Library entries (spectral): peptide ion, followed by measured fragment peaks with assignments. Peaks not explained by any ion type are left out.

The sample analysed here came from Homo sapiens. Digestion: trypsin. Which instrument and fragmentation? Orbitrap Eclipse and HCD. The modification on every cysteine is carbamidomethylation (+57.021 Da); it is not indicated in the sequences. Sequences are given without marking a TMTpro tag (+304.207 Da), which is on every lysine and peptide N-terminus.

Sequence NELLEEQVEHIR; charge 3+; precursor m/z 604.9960
<peaks>
110.071 [33] "immonium H"
175.118 [182] "y1"
213.133 [48] "y3^2"
215.138 [29] "int EL-28"
240.097 [42] "int EQ-18"
241.080 [71] "int EE-18"
243.133 [86] "int EL"
249.097 [27] "int EH-18"
258.107 [32] "int EQ"
259.091 [39] "int EE"
267.107 [32] "int EH"
268.649 [27] "y4-18^2"
288.202 [82] "y2"
305.213 [52] "cleaved tag"
382.212 [45] "y6-18^2"
382.704 [48] "y6-17^2"
408.234 [52] "y3-17"
419.255 [178] "b1"
425.260 [204] "y3"
446.734 [34] "y7-18^2"
520.303 [91] "a2"
536.291 [30] "y4-18"
548.298 [1000] "b2"
554.302 [274] "y4"
633.386 [102] "a3"
653.370 [293] "y5"
661.381 [799] "b3"
763.417 [47] "y6-18"
764.402 [99] "y6-17"
774.465 [307] "b4"
781.428 [227] "y6"
892.460 [70] "y7-18"
893.451 [26] "y7-17"
903.507 [148] "b5"
910.470 [299] "y7"
1021.502 [104] "y8-18"
1022.490 [47] "y8-17"
1032.549 [63] "b6"
1039.512 [373] "y8"
1152.596 [143] "y9"
1160.605 [32] "b7"
</peaks>
Probability: 0.99

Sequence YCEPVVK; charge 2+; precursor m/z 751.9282
<peaks>
305.214 [599] "cleaved tag"
440.282 [360] "a1"
451.319 [1000] "y1"
468.277 [615] "b1"
550.388 [598] "y2"
600.312 [202] "a2"
628.306 [359] "b2"
746.508 [733] "y4"
757.350 [645] "b3"
925.476 [140] "a5"
953.470 [298] "b5"
1052.542 [210] "b6"
</peaks>
Probability: 0.95

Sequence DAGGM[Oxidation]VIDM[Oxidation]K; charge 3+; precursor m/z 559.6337
<peaks>
229.118 [28] "int ID"
263.069 [42] "int DM[Oxidation]"
305.214 [127] "cleaved tag"
420.241 [129] "b1"
451.319 [433] "y1"
491.278 [75] "b2"
534.356 [140] "y2-64"
548.299 [60] "b3"
598.355 [86] "y2"
605.321 [1000] "b4"
649.383 [376] "y3-64"
688.357 [211] "b5-64"
695.371 [21] "y3-18"
713.381 [267] "y3"
752.355 [683] "b5"
762.466 [98] "y4-64"
787.426 [94] "b6-64"
823.428 [74] "a6"
826.466 [46] "y4"
851.423 [172] "b6"
</peaks>
Probability: 0.99